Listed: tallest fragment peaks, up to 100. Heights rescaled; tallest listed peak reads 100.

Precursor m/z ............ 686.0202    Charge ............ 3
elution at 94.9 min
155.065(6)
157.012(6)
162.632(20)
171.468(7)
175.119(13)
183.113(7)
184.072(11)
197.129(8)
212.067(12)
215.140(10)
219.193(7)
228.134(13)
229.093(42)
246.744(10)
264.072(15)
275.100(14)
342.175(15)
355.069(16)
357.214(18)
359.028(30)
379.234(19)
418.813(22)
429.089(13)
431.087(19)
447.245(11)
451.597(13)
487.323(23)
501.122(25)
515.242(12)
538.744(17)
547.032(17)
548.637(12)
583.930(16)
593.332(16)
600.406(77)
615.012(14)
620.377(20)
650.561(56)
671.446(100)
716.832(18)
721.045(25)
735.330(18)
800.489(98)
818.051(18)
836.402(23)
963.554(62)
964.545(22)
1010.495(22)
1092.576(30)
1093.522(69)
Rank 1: NNIQHQTQEYEALLNLK
Estimated probability: 50%
Competing matches: NNIQHQTQEYEALLNIK (50%)
Fragment assignments (top candidate): 212.067 = b2-NH3 | 228.134 = internal NI | 229.093 = b2 | 342.175 = b3 | 357.214 = y3-NH3 | 487.323 = y4 | 538.744 = b9-NH3(2+) | 600.406 = y5 | 671.446 = y6 | 800.489 = y7 | 836.402 = b7 | 963.554 = y8 | 1092.576 = y9 | 1093.522 = b9

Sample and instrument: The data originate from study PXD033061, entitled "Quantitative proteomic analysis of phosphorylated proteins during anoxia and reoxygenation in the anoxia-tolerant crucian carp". Sampled organism(s): Carassius carassius. Experimental condition: material: brain; extract: phosphopeptides (TiO2 enrichment). Enzyme used for proteolysis: trypsin. Data were collected on Q Exactive.